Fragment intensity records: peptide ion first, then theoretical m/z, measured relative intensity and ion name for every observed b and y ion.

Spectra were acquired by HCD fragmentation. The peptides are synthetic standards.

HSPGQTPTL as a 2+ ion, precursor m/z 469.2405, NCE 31
m/z:132.102 h:32 id:y1
m/z:225.098 h:100 id:b2
m/z:233.150 h:37 id:y2
m/z:254.119 h:9 id:b5²⁺
m/z:304.643 h:10 id:b6²⁺
m/z:322.151 h:4 id:b3
m/z:330.202 h:100 id:y3
m/z:379.172 h:12 id:b4
m/z:431.250 h:11 id:y4
m/z:507.231 h:60 id:b5
m/z:608.279 h:80 id:b6
m/z:806.379 h:15 id:b8

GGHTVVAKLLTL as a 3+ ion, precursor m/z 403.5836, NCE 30
m/z:132.102 h:100 id:y1
m/z:233.150 h:34 id:y2
m/z:252.109 h:30 id:b3
m/z:353.157 h:38 id:b4
m/z:375.716 h:9 id:b8²⁺
m/z:432.259 h:27 id:b9²⁺
m/z:452.225 h:53 id:b5
m/z:488.801 h:16 id:b10²⁺
m/z:551.294 h:33 id:b6
m/z:587.413 h:11 id:y5
m/z:622.331 h:40 id:b7
m/z:658.450 h:24 id:y6
m/z:750.426 h:8 id:b8
m/z:863.510 h:10 id:b9

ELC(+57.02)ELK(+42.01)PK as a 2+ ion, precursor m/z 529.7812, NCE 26
m/z:147.113 h:7 id:y1
m/z:243.134 h:18 id:b2
m/z:244.166 h:91 id:y2
m/z:403.165 h:15 id:b3
m/z:408.718 h:91 id:y6²⁺
m/z:414.271 h:81 id:y3
m/z:465.260 h:12 id:y7²⁺
m/z:527.355 h:57 id:y4
m/z:532.207 h:3 id:b4
m/z:645.291 h:2 id:b5
m/z:656.398 h:78 id:y5
m/z:815.397 h:4 id:b6
m/z:816.428 h:100 id:y6
m/z:929.512 h:2 id:y7

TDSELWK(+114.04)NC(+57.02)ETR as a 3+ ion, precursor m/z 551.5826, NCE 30
m/z:175.119 h:12 id:y1
m/z:217.082 h:80 id:b2
m/z:276.167 h:30 id:y2
m/z:283.124 h:3 id:y4²⁺
m/z:304.114 h:8 id:b3
m/z:405.209 h:17 id:y3
m/z:433.157 h:9 id:b4
m/z:461.214 h:24 id:y6²⁺
m/z:546.241 h:11 id:b5
m/z:554.254 h:49 id:y7²⁺
m/z:565.240 h:40 id:y4
m/z:610.796 h:30 id:y8²⁺
m/z:675.317 h:4 id:y9²⁺
m/z:679.283 h:100 id:y5
m/z:718.833 h:22 id:y10²⁺
m/z:732.320 h:5 id:b6
m/z:776.346 h:7 id:y11²⁺
m/z:921.421 h:54 id:y6
m/z:974.458 h:2 id:b7
m/z:1107.500 h:23 id:y7
m/z:1220.584 h:6 id:y8

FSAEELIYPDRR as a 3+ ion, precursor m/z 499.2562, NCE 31
m/z:166.114 h:3 id:y2²⁺
m/z:175.119 h:15 id:y1
m/z:235.108 h:18 id:b2
m/z:331.220 h:31 id:y2
m/z:353.685 h:8 id:y5²⁺
m/z:410.227 h:5 id:y6²⁺
m/z:466.769 h:14 id:y7²⁺
m/z:531.291 h:19 id:y8²⁺
m/z:595.812 h:24 id:y9²⁺
m/z:631.330 h:92 id:y10²⁺
m/z:674.846 h:100 id:y11²⁺
m/z:706.363 h:4 id:y5
m/z:819.447 h:1 id:y6

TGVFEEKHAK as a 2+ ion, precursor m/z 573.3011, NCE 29
m/z:147.113 h:20 id:y1
m/z:159.076 h:25 id:b2
m/z:218.150 h:22 id:y2
m/z:258.145 h:55 id:b3
m/z:355.209 h:37 id:y3
m/z:405.213 h:6 id:b4
m/z:444.732 h:54 id:y7²⁺
m/z:483.304 h:8 id:y4
m/z:494.267 h:36 id:y8²⁺
m/z:522.777 h:28 id:y9²⁺
m/z:612.346 h:20 id:y5
m/z:741.389 h:41 id:y6
m/z:888.457 h:100 id:y7
m/z:999.489 h:18 id:b9

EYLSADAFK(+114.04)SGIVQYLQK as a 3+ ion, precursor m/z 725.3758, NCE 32
m/z:147.113 h:15 id:y1
m/z:275.171 h:24 id:y2
m/z:293.113 h:59 id:b2
m/z:388.255 h:29 id:y3
m/z:389.727 h:3 id:y6²⁺
m/z:406.197 h:6 id:b3
m/z:493.229 h:4 id:b4
m/z:551.319 h:43 id:y4
m/z:639.364 h:22 id:y10²⁺
m/z:679.377 h:49 id:y5
m/z:712.898 h:16 id:y11²⁺
m/z:748.417 h:7 id:y12²⁺
m/z:750.330 h:3 id:b7
m/z:778.446 h:78 id:y6
m/z:805.930 h:6 id:y13²⁺
m/z:841.449 h:8 id:y14²⁺
m/z:884.965 h:17 id:y15²⁺
m/z:891.530 h:15 id:y7
m/z:941.507 h:7 id:y16²⁺
m/z:948.551 h:54 id:y8
m/z:1035.583 h:100 id:y9
m/z:1277.721 h:24 id:y10
m/z:1424.790 h:8 id:y11

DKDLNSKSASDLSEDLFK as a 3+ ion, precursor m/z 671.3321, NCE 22
m/z:147.113 h:13 id:y1
m/z:204.136 h:2 id:y3²⁺
m/z:244.129 h:14 id:b2
m/z:294.181 h:8 id:y2
m/z:359.156 h:11 id:b3
m/z:401.209 h:18 id:b7²⁺
m/z:407.265 h:6 id:y3
m/z:426.229 h:8 id:y7²⁺
m/z:444.725 h:13 id:b8²⁺
m/z:472.240 h:38 id:b4
m/z:480.243 h:50 id:b9²⁺
m/z:522.292 h:8 id:y4
m/z:523.759 h:26 id:b10²⁺
m/z:527.259 h:13 id:y9²⁺
m/z:562.777 h:6 id:y10²⁺
m/z:581.273 h:54 id:b11²⁺
m/z:606.293 h:9 id:y11²⁺
m/z:637.815 h:56 id:b12²⁺
m/z:651.335 h:26 id:y5
m/z:681.331 h:16 id:b13²⁺
m/z:738.367 h:100 id:y6
m/z:745.852 h:3 id:b14²⁺
m/z:770.878 h:20 id:y14²⁺
m/z:801.410 h:16 id:b7
m/z:803.366 h:17 id:b15²⁺
m/z:827.420 h:10 id:y15²⁺
m/z:851.451 h:40 id:y7
m/z:859.908 h:11 id:b16²⁺
m/z:884.934 h:24 id:y16²⁺
m/z:888.442 h:7 id:b8
m/z:933.442 h:10 id:b17²⁺
m/z:948.981 h:3 id:y17²⁺
m/z:959.479 h:13 id:b9
m/z:966.478 h:37 id:y8
m/z:1053.510 h:80 id:y9
m/z:1124.547 h:11 id:y10
m/z:1161.538 h:5 id:b11
m/z:1211.579 h:11 id:y11

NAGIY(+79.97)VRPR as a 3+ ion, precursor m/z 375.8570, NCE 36
m/z:136.589 h:4 id:y2²⁺
m/z:175.119 h:50 id:y1
m/z:186.087 h:11 id:b2
m/z:214.640 h:23 id:y3²⁺
m/z:264.174 h:62 id:y4²⁺
m/z:272.172 h:76 id:y2
m/z:385.689 h:100 id:y5²⁺
m/z:428.273 h:15 id:y3
m/z:442.231 h:38 id:y6²⁺
m/z:470.742 h:33 id:y7²⁺
m/z:506.260 h:6 id:y8²⁺
m/z:527.341 h:10 id:y4
m/z:770.371 h:26 id:y5

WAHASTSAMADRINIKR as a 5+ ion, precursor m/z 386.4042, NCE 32
m/z:175.119 h:42 id:y1
m/z:303.214 h:7 id:y2
m/z:329.202 h:2 id:y8³⁺
m/z:372.882 h:4 id:y9³⁺
m/z:395.183 h:3 id:b3
m/z:396.561 h:2 id:y10³⁺
m/z:400.267 h:21 id:y6²⁺
m/z:416.298 h:4 id:y3
m/z:457.780 h:17 id:y7²⁺
m/z:493.299 h:100 id:y8²⁺
m/z:530.341 h:5 id:y4
m/z:558.819 h:53 id:y9²⁺
m/z:594.338 h:29 id:y10²⁺
m/z:637.854 h:16 id:y11²⁺
m/z:643.425 h:3 id:y5